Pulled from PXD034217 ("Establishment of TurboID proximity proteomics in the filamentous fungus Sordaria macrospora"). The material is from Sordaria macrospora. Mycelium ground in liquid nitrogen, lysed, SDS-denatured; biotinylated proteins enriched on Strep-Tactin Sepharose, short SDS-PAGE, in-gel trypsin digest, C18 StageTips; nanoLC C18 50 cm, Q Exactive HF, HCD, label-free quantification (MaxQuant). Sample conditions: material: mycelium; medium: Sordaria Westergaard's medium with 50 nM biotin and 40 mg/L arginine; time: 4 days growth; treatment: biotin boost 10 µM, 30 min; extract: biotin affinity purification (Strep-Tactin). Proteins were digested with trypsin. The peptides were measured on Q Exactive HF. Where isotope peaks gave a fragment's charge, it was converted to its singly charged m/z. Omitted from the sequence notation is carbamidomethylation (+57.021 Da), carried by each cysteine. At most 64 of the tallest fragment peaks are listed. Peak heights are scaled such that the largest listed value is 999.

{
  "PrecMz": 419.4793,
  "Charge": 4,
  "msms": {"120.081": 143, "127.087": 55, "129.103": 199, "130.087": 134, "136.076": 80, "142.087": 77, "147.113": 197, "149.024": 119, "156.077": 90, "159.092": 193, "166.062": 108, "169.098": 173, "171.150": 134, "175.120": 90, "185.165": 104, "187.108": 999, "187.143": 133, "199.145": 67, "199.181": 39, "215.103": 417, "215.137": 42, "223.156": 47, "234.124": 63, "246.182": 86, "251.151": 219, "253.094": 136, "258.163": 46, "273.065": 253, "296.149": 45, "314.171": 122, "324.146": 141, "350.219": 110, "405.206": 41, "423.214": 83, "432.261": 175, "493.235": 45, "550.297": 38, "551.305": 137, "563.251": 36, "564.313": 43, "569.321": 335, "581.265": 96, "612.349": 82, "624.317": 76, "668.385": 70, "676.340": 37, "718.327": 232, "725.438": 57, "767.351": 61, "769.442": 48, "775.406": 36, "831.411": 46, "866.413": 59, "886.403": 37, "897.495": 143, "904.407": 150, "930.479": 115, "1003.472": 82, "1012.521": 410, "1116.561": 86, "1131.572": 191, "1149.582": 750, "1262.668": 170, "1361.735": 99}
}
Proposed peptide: VDVVIHN[Deamidated]GATVHWVK (99%)
Elemental formula: C77H119N21O21
Backbone bonds with an ion: 12 of 14
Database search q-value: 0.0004
Source protein: Alpha-aminoadipate reductase (SMACR_01210, A0A8S8ZNX2)
Residues: 843-857
Neutral mass: 1673.888 Da
Stretches of unproven order: V1-D2, G8-A9
Fragment annotation:
147.113 y1
246.182 y2
432.261 y3
569.321 y4
668.385 y5
769.442 y6
897.495 y8
1012.521 y9
1149.582 y10
1262.668 y11
1361.735 y12
215.103 b2
314.171 b3
129.103 y1-H2O
130.087 y1-NH3
1131.572 y10-H2O
187.108 a2
171.150 internal-VV-CO
199.145 internal-VV
223.156 internal-IH-CO
251.151 internal-IH
253.094 internal-HN[Deamidated]
296.149 internal-HW-CO
324.146 internal-HW
350.219 internal-VIH
423.214 internal-VHW
159.092 imm. W